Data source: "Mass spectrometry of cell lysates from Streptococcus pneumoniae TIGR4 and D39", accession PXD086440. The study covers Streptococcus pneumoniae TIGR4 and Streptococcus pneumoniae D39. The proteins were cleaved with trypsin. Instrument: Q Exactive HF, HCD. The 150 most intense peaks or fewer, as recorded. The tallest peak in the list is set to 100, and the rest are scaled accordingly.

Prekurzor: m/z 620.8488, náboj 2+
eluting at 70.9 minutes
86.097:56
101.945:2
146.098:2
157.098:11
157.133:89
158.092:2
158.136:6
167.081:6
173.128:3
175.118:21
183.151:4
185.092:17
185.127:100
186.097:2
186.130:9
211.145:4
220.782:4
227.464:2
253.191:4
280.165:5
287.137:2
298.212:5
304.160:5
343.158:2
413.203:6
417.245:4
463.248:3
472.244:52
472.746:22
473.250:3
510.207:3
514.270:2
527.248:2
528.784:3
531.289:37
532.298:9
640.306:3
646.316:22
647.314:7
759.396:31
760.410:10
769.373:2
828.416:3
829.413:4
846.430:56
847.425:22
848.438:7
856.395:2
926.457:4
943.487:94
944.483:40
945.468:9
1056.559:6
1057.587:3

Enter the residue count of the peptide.
Residues: 11.

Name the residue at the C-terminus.
R (arginine).

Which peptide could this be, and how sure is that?
AILPSLDNLER, probability 0.99

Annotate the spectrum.
175.118 [y1]; 304.160 [y2]; 417.245 [y3]; 531.289 [y4]; 646.316 [y5]; 759.396 [y6]; 846.430 [y7]; 943.487 [y8]; 472.244 [y8++]; 1056.559 [y9]; 528.784 [y9++]; 185.127 [b2]; 298.212 [b3]; 158.092 [y1-NH3]; 287.137 [y2-NH3]; 828.416 [y7-H2O]; 829.413 [y7-NH3]; 926.457 [y8-NH3]; 157.133 [a2]; 157.098 [internal PS-CO]; 167.081 [internal PS-H2O]; 185.092 [internal PS]; 211.145 [internal LP]; 343.158 [internal LDN]; 413.203 [internal PSLD]; 527.248 [internal PSLDN]; 86.097 [imm(L/I)]; 158.136 [a2 isotope]; 186.097 [internal PS isotope]; 186.130 [b2 isotope]; 472.746 [y8++ isotope]; 473.250 [y8++ 2nd isotope]; 647.314 [y5 isotope]; 944.483 [y8 isotope]

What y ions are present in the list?
y1, y2, y3, y4, y5, y6, y7, y8 and y9.

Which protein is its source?
Protein GrpE (grpE, Q04LY1, Streptococcus pneumoniae), residues 78 to 88.

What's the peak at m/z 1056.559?
That's y9 at m/z 1056.559, in other words the last 9 residues (LPSLDNLER), charge 1+.

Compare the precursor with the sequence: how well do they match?
The expected m/z is 620.8484, making the error +0.6 ppm.